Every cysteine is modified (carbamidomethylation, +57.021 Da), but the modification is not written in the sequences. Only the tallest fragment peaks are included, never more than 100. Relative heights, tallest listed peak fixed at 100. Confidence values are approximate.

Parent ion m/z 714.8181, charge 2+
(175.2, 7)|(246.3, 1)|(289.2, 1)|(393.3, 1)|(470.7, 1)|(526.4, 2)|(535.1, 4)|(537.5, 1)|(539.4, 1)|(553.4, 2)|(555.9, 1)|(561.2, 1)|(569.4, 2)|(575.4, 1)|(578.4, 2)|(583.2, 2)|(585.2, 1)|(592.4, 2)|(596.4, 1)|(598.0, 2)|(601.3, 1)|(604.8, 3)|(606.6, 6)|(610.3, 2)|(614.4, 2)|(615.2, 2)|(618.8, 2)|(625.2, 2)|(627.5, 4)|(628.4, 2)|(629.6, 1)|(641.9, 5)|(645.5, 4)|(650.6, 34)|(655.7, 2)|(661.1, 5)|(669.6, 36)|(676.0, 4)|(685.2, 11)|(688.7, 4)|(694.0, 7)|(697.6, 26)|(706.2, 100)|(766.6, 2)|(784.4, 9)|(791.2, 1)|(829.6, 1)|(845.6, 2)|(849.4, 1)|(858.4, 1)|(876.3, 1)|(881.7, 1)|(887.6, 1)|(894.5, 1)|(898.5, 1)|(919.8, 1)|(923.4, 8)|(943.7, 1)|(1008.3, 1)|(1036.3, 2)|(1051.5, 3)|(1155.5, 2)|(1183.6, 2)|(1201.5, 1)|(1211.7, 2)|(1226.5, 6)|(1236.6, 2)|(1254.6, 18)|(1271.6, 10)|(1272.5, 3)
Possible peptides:
1. EACKRACCFAR, probability 0.99
Modifications: only the fixed ones | Molecular formula: C56H93N21O17S3 | Calculated mass: 1427.6220 Da | Precursor error: -0.3 ppm | Explained intensity: 53% | Backbone bonds with an ion: 6 of 10 | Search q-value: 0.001 | Organism: Pogona vitticeps | Neutral mass: 1427.622 Da
Fragment assignments:
175.2  y1
535.1  y8++
553.4  y4
627.5  b5-H2O
645.5  b5
650.6  y10++
706.2  precursor-H2O++
784.4  y6
923.4  y7-NH3
1051.5  y8-NH3
1183.6  b9
1211.7  y9-NH3
1226.5  a10
1254.6  b10

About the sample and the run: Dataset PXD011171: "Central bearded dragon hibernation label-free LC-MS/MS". Species sampled: Pogona vitticeps. enzyme=trypsin. Instrument: Orbitrap Fusion Lumos. Fragment masses are of low resolution, good to about 0.5 m/z.